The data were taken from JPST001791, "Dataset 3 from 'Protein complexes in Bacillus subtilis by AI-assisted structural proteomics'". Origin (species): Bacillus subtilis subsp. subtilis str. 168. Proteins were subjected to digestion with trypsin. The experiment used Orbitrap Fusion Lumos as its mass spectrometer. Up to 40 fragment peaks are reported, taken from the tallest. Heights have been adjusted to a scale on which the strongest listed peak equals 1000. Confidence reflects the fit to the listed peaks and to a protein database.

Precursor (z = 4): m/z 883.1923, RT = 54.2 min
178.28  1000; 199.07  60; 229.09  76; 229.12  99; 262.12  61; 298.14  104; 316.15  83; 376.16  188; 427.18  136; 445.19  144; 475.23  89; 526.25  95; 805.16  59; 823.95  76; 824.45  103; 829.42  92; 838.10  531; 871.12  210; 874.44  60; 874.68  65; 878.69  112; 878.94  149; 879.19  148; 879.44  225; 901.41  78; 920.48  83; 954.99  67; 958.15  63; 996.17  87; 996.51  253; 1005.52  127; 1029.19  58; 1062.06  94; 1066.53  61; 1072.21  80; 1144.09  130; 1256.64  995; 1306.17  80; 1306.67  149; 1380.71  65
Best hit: ESVEVNNFVPEYLTFDAEKLEGTFTRLPER
Posterior probability: 0.90
Modified residues: none
Elemental formula: C159H241N39O52
Mass error: -0.3 ppm
Intensity explained: 75%
Cleavages seen: 10 of 29
Organism: Bacillus subtilis
Order not fixed by the main ion series: E1-V3, N7-F8, P10-Y12, F15-D16, A17-R30
Peak identities: y21^2+ 1256.64, y21^3+ 838.10, y17-H2O^2+ 996.51, precursor-NH3^4+ 2nd isotope 879.44, y22^3+ 871.12, internal NNF 376.16, precursor-NH3^4+ 878.94, y22^2+ isotope 1306.67, precursor-NH3^4+ isotope 879.19, b4 445.19, b4-H2O 427.18, y17^2+ 1005.52, precursor-H2O^4+ 878.69, b3-H2O 298.14, y14^2+ isotope 824.45, internal VE 229.12, b5-H2O 526.25, y18^2+ 1062.06, internal VNNF 475.23, y25^3+ 996.17, b3 316.15, y27^3+ 1072.21, y22^2+ 1306.17, b8-H2O 901.41, internal NN 229.09, y14^2+ 823.95, y16^2+ 954.99, y24^3+ 958.15, internal NF 262.12, b2-H2O 199.07, y26^3+ 1029.19